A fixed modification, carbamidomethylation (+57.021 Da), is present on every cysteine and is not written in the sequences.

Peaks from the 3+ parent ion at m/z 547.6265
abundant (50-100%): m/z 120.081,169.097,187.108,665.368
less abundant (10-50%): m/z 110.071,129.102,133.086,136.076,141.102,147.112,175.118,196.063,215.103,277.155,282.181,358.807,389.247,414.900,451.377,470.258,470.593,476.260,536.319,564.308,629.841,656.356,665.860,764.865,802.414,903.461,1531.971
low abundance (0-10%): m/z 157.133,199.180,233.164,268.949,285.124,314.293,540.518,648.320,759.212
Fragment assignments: a2+ at 187.108; y5+ at 665.368; Imm-F at 120.081; internal PA at 169.097; y12+++ at 476.260; internal PA-CO at 141.102; y10++ at 629.841; Imm-H at 110.071; y4+ at 564.308; y1+ at 175.118; internal PAL at 282.181; y6+ at 802.414; y7+ at 903.461; b2+ at 215.103; y11-H2O++ at 656.356
Proposed sequence: DVPALEITHTFLER
ID confidence: very strong, 99%
PTMs: none; Calculated mass: 1639.8570 Da; Intensity explained: 61%; Backbone bonds with an ion: 7 of 13; Measured neutral mass: 1639.858 Da

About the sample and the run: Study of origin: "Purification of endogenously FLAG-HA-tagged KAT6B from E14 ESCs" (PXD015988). The sample was sourced from Mus musculus. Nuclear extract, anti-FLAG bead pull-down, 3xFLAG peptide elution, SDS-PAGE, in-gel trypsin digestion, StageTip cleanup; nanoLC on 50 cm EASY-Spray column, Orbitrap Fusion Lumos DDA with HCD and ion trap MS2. Sample conditions: strain: E14 embryonic stem cells; material: nuclear extract; genotype: endogenous N-terminal FLAG-HA-tagged Kat6b; treatment: FLAG affinity purification, bait KAT6B; extract: anti-FLAG pull-down eluate, in-gel trypsin digest. enzyme=trypsin. The measurements used Orbitrap Fusion Lumos as the mass spectrometer and HCD for fragmentation.